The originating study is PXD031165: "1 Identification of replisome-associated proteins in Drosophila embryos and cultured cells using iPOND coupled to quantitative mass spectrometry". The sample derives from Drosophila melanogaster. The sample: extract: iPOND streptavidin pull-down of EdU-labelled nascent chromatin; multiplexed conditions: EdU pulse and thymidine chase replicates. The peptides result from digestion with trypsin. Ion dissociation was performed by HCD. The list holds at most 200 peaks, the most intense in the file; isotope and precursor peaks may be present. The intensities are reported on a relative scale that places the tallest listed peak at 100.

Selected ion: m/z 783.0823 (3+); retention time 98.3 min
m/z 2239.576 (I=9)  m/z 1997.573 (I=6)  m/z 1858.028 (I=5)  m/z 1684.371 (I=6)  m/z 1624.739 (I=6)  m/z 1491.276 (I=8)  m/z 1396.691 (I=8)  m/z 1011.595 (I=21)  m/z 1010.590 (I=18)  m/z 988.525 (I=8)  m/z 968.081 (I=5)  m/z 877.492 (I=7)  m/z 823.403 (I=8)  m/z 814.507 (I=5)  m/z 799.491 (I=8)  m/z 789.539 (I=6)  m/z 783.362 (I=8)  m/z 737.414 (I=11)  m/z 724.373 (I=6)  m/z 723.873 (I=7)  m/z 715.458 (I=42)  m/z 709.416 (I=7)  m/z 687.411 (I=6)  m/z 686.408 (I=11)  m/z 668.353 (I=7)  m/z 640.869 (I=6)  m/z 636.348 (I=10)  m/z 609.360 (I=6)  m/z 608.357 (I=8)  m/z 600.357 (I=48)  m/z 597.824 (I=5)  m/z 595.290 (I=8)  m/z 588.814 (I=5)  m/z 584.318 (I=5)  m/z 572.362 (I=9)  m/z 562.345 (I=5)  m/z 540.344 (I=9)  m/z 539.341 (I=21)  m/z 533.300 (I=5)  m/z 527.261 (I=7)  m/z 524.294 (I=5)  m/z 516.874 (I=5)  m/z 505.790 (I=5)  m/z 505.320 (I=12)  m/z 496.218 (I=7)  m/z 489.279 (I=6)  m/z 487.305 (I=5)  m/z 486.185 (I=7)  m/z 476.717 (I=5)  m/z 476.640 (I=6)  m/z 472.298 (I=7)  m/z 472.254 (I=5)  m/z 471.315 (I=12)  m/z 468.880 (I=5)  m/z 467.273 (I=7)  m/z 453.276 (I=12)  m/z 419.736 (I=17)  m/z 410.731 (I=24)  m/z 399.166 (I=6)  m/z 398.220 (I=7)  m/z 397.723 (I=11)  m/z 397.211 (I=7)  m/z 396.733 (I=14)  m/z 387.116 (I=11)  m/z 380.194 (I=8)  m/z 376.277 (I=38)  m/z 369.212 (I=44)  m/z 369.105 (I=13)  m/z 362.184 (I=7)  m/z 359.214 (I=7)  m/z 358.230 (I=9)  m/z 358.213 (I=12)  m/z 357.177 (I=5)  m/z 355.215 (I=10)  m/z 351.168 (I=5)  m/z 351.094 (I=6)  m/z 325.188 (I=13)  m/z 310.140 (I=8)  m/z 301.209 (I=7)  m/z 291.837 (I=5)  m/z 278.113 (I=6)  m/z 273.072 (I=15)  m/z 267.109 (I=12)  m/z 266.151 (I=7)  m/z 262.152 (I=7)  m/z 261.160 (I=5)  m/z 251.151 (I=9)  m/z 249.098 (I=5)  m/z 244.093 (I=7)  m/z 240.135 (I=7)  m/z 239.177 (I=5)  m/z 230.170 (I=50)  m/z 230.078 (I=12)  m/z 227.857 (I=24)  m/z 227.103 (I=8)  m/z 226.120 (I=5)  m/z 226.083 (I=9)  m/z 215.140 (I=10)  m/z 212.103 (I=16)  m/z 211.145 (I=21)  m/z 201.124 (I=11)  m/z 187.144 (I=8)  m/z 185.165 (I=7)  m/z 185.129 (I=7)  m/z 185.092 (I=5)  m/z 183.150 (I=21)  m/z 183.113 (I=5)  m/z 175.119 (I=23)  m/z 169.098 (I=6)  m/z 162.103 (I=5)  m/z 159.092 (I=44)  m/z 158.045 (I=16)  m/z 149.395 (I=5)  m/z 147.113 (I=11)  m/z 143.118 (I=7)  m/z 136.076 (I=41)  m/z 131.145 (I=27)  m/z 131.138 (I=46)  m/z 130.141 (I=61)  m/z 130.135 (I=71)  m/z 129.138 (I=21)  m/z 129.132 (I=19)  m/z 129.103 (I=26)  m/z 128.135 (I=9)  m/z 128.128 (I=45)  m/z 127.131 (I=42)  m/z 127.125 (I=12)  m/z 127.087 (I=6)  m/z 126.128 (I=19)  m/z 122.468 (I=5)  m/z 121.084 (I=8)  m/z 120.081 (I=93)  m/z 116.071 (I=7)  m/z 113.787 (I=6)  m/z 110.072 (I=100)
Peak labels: 175.119 is y1, 262.152 is y2, 489.279 is y4, 636.348 is y5, 877.492 is y7, 1396.691 is y11, 358.230 is b1, 471.315 is b2, 600.357 is b3, 737.414 is b4, 369.212 is b4^2, 419.736 is b5^2, 533.300 is b7^2, 597.824 is b8^2, 472.254 is y4-17, 988.525 is y8-18, 410.731 is b5-18^2, 467.273 is b6-18^2, 524.294 is b7-18^2, 588.814 is b8-18^2, 572.362 is a3, 709.416 is a4, 357.177 is internal LNE, 362.184 is internal LEH-18, 380.194 is internal LEH, 110.072 is Imm-H, 120.081 is Imm-F, 230.170 is whole tag, 126.128 is tag reporter, 127.125 is tag reporter, 127.131 is tag reporter, 128.128 is tag reporter, 128.135 is tag reporter, 129.132 is tag reporter, 129.138 is tag reporter, 130.135 is tag reporter, 130.141 is tag reporter, 131.138 is tag reporter, 131.145 is tag reporter, 121.084 is Imm-F 13C
Plausible peptides:
* [TMT6plex]-QLEHTLNEFEQLFLNSR (secure, 99%)
Molecular formula: C102[13C]4H164N27[15N]O32; Monoisotopic mass: 2346.2171 Da; Explained intensity: 49%; Cleavages seen: 13 of 16; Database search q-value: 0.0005; Precursor neutral mass: 2346.225 Da; Order taken from the database: F9-E10, Q11-L12, L14-N15